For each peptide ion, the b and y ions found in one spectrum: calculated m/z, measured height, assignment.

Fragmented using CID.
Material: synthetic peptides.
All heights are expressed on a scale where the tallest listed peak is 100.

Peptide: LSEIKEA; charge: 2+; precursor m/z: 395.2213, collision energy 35
* MZ=700.388|INT=8 [b6]
* MZ=676.351|INT=43 [y6]
* MZ=589.319|INT=100 [y5]
* MZ=571.345|INT=15 [b5]
* MZ=460.277|INT=27 [y4]
* MZ=443.250|INT=6 [b4]
* MZ=350.697|INT=12 [b6++]
* MZ=347.193|INT=12 [y3]
* MZ=338.679|INT=2 [y6++]
* MZ=330.166|INT=7 [b3]
* MZ=295.163|INT=1 [y5++]
* MZ=286.176|INT=5 [b5++]
* MZ=219.098|INT=2 [y2]
* MZ=201.123|INT=53 [b2]

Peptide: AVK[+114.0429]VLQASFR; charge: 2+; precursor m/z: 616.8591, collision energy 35
* MZ=1062.605|INT=4 [y8]
* MZ=1058.599|INT=3 [b9]
* MZ=911.531|INT=4 [b8]
* MZ=824.499|INT=9 [b7]
* MZ=820.468|INT=58 [y7]
* MZ=753.462|INT=11 [b6]
* MZ=721.399|INT=46 [y6]
* MZ=625.403|INT=7 [b5]
* MZ=608.315|INT=64 [y5]
* MZ=581.341|INT=8 [y9++]
* MZ=531.806|INT=100 [y8++]
* MZ=529.803|INT=2 [b9++]
* MZ=512.319|INT=22 [b4]
* MZ=480.257|INT=23 [y4]
* MZ=456.269|INT=2 [b8++]
* MZ=413.251|INT=33 [b3]
* MZ=410.737|INT=3 [y7++]
* MZ=409.219|INT=19 [y3]
* MZ=361.203|INT=1 [y6++]
* MZ=322.187|INT=7 [y2]
* MZ=313.205|INT=1 [b5++]

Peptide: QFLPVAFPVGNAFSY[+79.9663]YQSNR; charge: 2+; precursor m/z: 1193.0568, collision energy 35
* MZ=1996.895|INT=6 [y17]
* MZ=1800.774|INT=14 [y15]
* MZ=1729.737|INT=18 [y14]
* MZ=1582.669|INT=98 [y13]
* MZ=1485.616|INT=4 [y12]
* MZ=1388.736|INT=4 [b13]
* MZ=1386.547|INT=23 [y11]
* MZ=1329.526|INT=4 [y10]
* MZ=1215.483|INT=7 [y9]
* MZ=1170.631|INT=2 [b11]
* MZ=1144.446|INT=14 [y8]
* MZ=1056.588|INT=2 [b10]
* MZ=1055.493|INT=20 [y18++]
* MZ=999.566|INT=100 [b9]
* MZ=997.378|INT=10 [y7]
* MZ=910.345|INT=4 [y6]
* MZ=900.891|INT=5 [y15++]
* MZ=865.372|INT=15 [y14++]
* MZ=803.445|INT=8 [b7]
* MZ=791.838|INT=10 [y13++]
* MZ=667.316|INT=5 [y5]
* MZ=656.377|INT=3 [b6]
* MZ=585.340|INT=1 [b5]
* MZ=504.252|INT=2 [y4]
* MZ=389.218|INT=2 [b3]
* MZ=376.194|INT=2 [y3]

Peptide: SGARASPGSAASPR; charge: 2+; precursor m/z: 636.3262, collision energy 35
* MZ=1097.533|INT=7 [b13]
* MZ=1000.481|INT=49 [b12]
* MZ=913.449|INT=19 [b11]
* MZ=900.453|INT=41 [y10]
* MZ=842.411|INT=12 [b10]
* MZ=829.416|INT=32 [y9]
* MZ=771.374|INT=6 [b9]
* MZ=742.384|INT=55 [y8]
* MZ=684.342|INT=4 [b8]
* MZ=645.331|INT=8 [y7]
* MZ=627.321|INT=100 [b7]
* MZ=592.810|INT=9 [y13++]
* MZ=588.310|INT=21 [y6]
* MZ=564.299|INT=10 [y12++]
* MZ=549.270|INT=6 [b13++]
* MZ=530.268|INT=15 [b6]
* MZ=528.781|INT=9 [y11++]
* MZ=501.278|INT=5 [y5]
* MZ=500.744|INT=5 [b12++]
* MZ=457.228|INT=4 [b11++]
* MZ=450.730|INT=2 [y10++]
* MZ=443.236|INT=5 [b5]
* MZ=430.241|INT=4 [y4]
* MZ=421.709|INT=3 [b10++]
* MZ=415.212|INT=3 [y9++]
* MZ=386.191|INT=4 [b9++]
* MZ=372.199|INT=8 [b4]
* MZ=371.696|INT=2 [y8++]
* MZ=359.204|INT=5 [y3]
* MZ=342.675|INT=1 [b8++]
* MZ=323.169|INT=1 [y7++]
* MZ=272.172|INT=23 [y2]
* MZ=216.098|INT=1 [b3]

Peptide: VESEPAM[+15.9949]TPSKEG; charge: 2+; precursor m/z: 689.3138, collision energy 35
* MZ=1278.552|INT=1 [y12]
* MZ=1173.546|INT=8 [b11]
* MZ=1149.509|INT=36 [y11]
* MZ=1062.477|INT=8 [y10]
* MZ=1045.451|INT=4 [b10]
* MZ=933.435|INT=100 [y9]
* MZ=861.366|INT=15 [b8]
* MZ=836.382|INT=5 [y8]
* MZ=765.345|INT=4 [y7]
* MZ=760.318|INT=14 [b7]
* MZ=651.798|INT=56 [b12++]
* MZ=639.780|INT=25 [y12++]
* MZ=618.309|INT=24 [y6]
* MZ=613.283|INT=7 [b6]
* MZ=587.276|INT=4 [b11++]
* MZ=575.258|INT=34 [y11++]
* MZ=542.246|INT=4 [b5]
* MZ=531.742|INT=3 [y10++]
* MZ=517.262|INT=28 [y5]
* MZ=467.221|INT=33 [y9++]
* MZ=445.193|INT=14 [b4]
* MZ=420.209|INT=2 [y4]
* MZ=418.695|INT=1 [y8++]
* MZ=333.177|INT=3 [y3]
* MZ=316.150|INT=7 [b3]
* MZ=229.118|INT=17 [b2]

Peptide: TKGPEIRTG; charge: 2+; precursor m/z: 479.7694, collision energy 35
* MZ=729.389|INT=100 [y7]
* MZ=672.367|INT=16 [y6]
* MZ=513.267|INT=2 [b5]
* MZ=446.272|INT=8 [y4]
* MZ=442.253|INT=5 [b8++]
* MZ=429.246|INT=12 [y8++]
* MZ=391.730|INT=2 [b7++]
* MZ=384.224|INT=1 [b4]
* MZ=365.198|INT=1 [y7++]
* MZ=333.188|INT=3 [y3]
* MZ=287.171|INT=3 [b3]
* MZ=230.150|INT=24 [b2]

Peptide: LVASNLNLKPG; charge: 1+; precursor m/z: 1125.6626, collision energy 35
* MZ=1050.631|INT=14 [b10]
* MZ=953.578|INT=39 [b9]
* MZ=913.510|INT=7 [y9]
* MZ=842.473|INT=4 [y8]
* MZ=825.483|INT=100 [b8]
* MZ=755.441|INT=4 [y7]
* MZ=712.399|INT=20 [b7]
* MZ=641.398|INT=2 [y6]
* MZ=598.356|INT=14 [b6]
* MZ=528.314|INT=4 [y5]
* MZ=485.272|INT=6 [b5]

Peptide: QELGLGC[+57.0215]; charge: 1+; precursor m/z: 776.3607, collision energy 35
* MZ=648.302|INT=6 [y6]
* MZ=598.320|INT=40 [b6]
* MZ=541.298|INT=55 [b5]
* MZ=519.260|INT=100 [y5]
* MZ=428.214|INT=9 [b4]
* MZ=406.175|INT=27 [y4]
* MZ=371.193|INT=18 [b3]
* MZ=349.154|INT=16 [y3]
* MZ=258.108|INT=2 [b2]
* MZ=236.070|INT=11 [y2]

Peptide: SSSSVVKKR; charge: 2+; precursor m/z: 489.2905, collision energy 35
* MZ=803.462|INT=50 [b8]
* MZ=716.478|INT=32 [y6]
* MZ=629.446|INT=27 [y5]
* MZ=547.272|INT=41 [b6]
* MZ=530.377|INT=86 [y4]
* MZ=448.204|INT=23 [b5]
* MZ=445.775|INT=59 [y8++]
* MZ=431.309|INT=50 [y3]
* MZ=402.259|INT=100 [y7++]
* MZ=358.742|INT=32 [y6++]
* MZ=315.227|INT=27 [y5++]
* MZ=303.214|INT=36 [y2]
* MZ=262.103|INT=9 [b3]
* MZ=175.071|INT=55 [b2]

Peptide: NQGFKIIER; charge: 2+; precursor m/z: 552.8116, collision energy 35
* MZ=930.504|INT=12 [b8]
* MZ=862.515|INT=100 [y7]
* MZ=805.493|INT=21 [y6]
* MZ=801.462|INT=5 [b7]
* MZ=688.378|INT=9 [b6]
* MZ=658.425|INT=37 [y5]
* MZ=530.330|INT=72 [y4]
* MZ=495.790|INT=28 [y8++]
* MZ=447.199|INT=9 [b4]
* MZ=431.761|INT=19 [y7++]
* MZ=417.246|INT=30 [y3]
* MZ=304.162|INT=9 [y2]
* MZ=300.130|INT=12 [b3]
* MZ=243.109|INT=19 [b2]
* MZ=175.119|INT=7 [y1]

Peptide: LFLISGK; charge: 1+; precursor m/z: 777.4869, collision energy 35
* MZ=664.403|INT=25 [y6]
* MZ=631.381|INT=36 [b6]
* MZ=574.360|INT=18 [b5]
* MZ=517.334|INT=81 [y5]
* MZ=487.328|INT=23 [b4]
* MZ=404.250|INT=77 [y4]
* MZ=374.244|INT=95 [b3]
* MZ=291.166|INT=100 [y3]
* MZ=261.160|INT=66 [b2]

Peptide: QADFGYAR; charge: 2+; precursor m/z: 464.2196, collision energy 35
* MZ=799.373|INT=3 [y7]
* MZ=753.320|INT=3 [b7]
* MZ=728.336|INT=31 [y6]
* MZ=682.283|INT=4 [b6]
* MZ=613.309|INT=28 [y5]
* MZ=519.220|INT=2 [b5]
* MZ=409.219|INT=39 [y3]
* MZ=400.190|INT=4 [y7++]
* MZ=364.672|INT=11 [y6++]
* MZ=315.130|INT=5 [b3]
* MZ=307.158|INT=9 [y5++]
* MZ=246.156|INT=100 [y2]
* MZ=200.103|INT=7 [b2]
* MZ=175.119|INT=19 [y1]

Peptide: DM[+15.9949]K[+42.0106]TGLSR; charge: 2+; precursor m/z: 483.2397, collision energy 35
* MZ=791.360|INT=5 [b7]
* MZ=704.328|INT=50 [b6]
* MZ=703.410|INT=100 [y6]
* MZ=591.244|INT=4 [b5]
* MZ=534.223|INT=48 [b4]
* MZ=533.304|INT=96 [y5]
* MZ=433.175|INT=79 [b3]
* MZ=432.257|INT=65 [y4]
* MZ=425.726|INT=30 [y7++]
* MZ=396.184|INT=1 [b7++]
* MZ=375.235|INT=10 [y3]
* MZ=352.668|INT=6 [b6++]
* MZ=263.070|INT=29 [b2]
* MZ=262.151|INT=40 [y2]
* MZ=175.119|INT=7 [y1]

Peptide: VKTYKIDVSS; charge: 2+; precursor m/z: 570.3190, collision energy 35
* MZ=947.556|INT=22 [b8]
* MZ=912.467|INT=100 [y8]
* MZ=848.488|INT=11 [b7]
* MZ=811.420|INT=24 [y7]
* MZ=733.461|INT=28 [b6]
* MZ=648.356|INT=9 [y6]
* MZ=620.377|INT=6 [b5]
* MZ=520.785|INT=28 [y9++]
* MZ=520.261|INT=28 [y5]
* MZ=517.798|INT=46 [b9++]
* MZ=492.282|INT=11 [b4]
* MZ=474.282|INT=20 [b8++]
* MZ=456.737|INT=9 [y8++]
* MZ=424.747|INT=6 [b7++]
* MZ=407.177|INT=6 [y4]
* MZ=367.234|INT=4 [b6++]
* MZ=329.218|INT=6 [b3]
* MZ=324.682|INT=2 [y6++]
* MZ=310.692|INT=6 [b5++]
* MZ=292.150|INT=4 [y3]
* MZ=228.171|INT=26 [b2]
* MZ=193.082|INT=6 [y2]